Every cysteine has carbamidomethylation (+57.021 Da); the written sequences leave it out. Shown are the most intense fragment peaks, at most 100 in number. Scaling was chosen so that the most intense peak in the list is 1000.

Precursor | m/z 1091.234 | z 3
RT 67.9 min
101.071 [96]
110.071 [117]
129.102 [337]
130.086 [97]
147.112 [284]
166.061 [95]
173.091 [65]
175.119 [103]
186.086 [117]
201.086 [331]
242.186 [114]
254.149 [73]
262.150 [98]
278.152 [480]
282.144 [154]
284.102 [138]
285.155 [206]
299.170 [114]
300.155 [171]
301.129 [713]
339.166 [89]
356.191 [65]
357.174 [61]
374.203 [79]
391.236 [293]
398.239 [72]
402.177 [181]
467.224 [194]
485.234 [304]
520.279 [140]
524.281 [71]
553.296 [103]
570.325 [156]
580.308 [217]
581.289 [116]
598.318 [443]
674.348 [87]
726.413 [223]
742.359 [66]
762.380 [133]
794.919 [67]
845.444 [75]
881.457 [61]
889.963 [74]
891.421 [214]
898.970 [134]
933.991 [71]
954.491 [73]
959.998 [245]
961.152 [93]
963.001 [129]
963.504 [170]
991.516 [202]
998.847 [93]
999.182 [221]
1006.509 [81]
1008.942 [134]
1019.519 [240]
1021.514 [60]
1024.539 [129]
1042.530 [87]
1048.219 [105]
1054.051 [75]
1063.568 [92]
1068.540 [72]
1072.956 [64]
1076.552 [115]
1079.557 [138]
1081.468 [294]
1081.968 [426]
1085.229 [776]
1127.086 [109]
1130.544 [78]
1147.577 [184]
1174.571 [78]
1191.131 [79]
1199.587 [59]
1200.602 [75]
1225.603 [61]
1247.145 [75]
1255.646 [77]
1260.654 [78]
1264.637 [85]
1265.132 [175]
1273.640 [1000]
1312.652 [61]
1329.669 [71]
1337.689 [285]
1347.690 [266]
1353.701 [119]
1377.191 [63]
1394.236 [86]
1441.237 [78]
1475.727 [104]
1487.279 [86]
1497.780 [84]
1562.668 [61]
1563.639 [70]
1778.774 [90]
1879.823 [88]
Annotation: 147.112 [y1], 278.152 [y2], 391.236 [y3], 520.279 [y4], 762.380 [y6], 891.421 [y7], 1019.519 [y8], 1147.577 [y9], 1260.654 [y10], 1347.690 [y11], 674.348 [y11^2], 794.919 [y13^2], 845.444 [y14^2], 959.998 [y16^2], 1273.640 [y22^2], 1337.689 [y23^2], 1394.236 [y24^2], 991.516 [y26^3], 1024.539 [y27^3], 1048.219 [y28^3], 201.086 [b2], 300.155 [b3], 357.174 [b4], 485.234 [b5], 598.318 [b6], 726.413 [b7], 1353.701 [b13], 898.970 [b17^2], 963.001 [b18^2], 1006.509 [b19^2], 1127.086 [b21^2], 1191.131 [b22^2], 1255.646 [b23^2], 1441.237 [b26^2], 1497.780 [b27^2], 129.102 [y1-H2O], 130.086 [y1-NH3], 1130.544 [y9-NH3], 1329.669 [y11-H2O], 1264.637 [y22-H2O^2], 1265.132 [y22-NH3^2], 282.144 [b3-H2O], 339.166 [b4-H2O], 467.224 [b5-H2O], 580.308 [b6-H2O], 581.289 [b6-NH3], 889.963 [b17-H2O^2], 954.491 [b18-NH3^2], 1054.051 [b20-H2O^2], 1247.145 [b23-NH3^2], 173.091 [a2], 570.325 [a6], 1085.229 [precursor-H2O^3], 186.086 [internal-GQ], 242.186 [internal-LK], 285.155 [internal-VGQ], 299.170 [internal-GQL], 356.191 [internal-AVGQ], 398.239 [internal-VGQL], 101.071 [Imm-Q], 963.504 [b18^2 13C]
Leading candidate: EAVGQLKPTGKEDTQTLQSLQKENQELMK (prob. 99%)
Formula: C138H235N39O50S
Monoisotopic mass: 3270.6766 Da
Share of listed intensity explained: 70%
Bond coverage: 21 of 28
Protein: Nestin (NES, P48681)
Position in protein: 609-637
Observed mass: 3270.680 Da
Residues the ladder does not order: P8-D13, T14-Q15, N24-Q25

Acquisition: The sample was taken from Homo sapiens. Protein cleavage by trypsin. Fragmentation by HCD.